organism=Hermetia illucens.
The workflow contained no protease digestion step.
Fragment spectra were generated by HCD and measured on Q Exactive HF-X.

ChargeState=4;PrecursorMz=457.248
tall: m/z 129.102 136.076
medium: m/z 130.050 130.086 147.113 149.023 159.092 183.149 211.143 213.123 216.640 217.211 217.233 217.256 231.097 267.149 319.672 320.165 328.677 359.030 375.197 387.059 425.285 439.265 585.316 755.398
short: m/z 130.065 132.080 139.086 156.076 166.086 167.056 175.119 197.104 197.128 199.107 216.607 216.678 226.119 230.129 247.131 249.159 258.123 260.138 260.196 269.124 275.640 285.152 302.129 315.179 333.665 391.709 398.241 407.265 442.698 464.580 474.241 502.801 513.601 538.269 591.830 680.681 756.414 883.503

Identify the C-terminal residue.
K, that is, lysine.

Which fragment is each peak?
129.102 -> y1-H2O; 130.086 -> y1-NH3; 136.076 -> Y immonium; 147.113 -> y1; 159.092 -> W immonium; 197.104 -> b2-NH3; 260.196 -> y2; 315.179 -> a3; 319.672 -> b6-H2O++; 320.165 -> b6-NH3++; 328.677 -> b6++; 407.265 -> y3; 538.269 -> internal-NYFL; 883.503 -> y7

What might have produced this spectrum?
#1 GRENKATWKANYFLK - secure

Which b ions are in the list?
b6.

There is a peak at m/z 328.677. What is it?
m/z 328.677 corresponds to b6++, i.e. the first 6 residues (GRENKA), charge 2+.

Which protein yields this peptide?
60S acidic ribosomal protein P0 (HERILL_LOCUS5587, A0A7R8UKZ6), residues 2 to 16.

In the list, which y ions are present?
y1, y2, y3 and y7.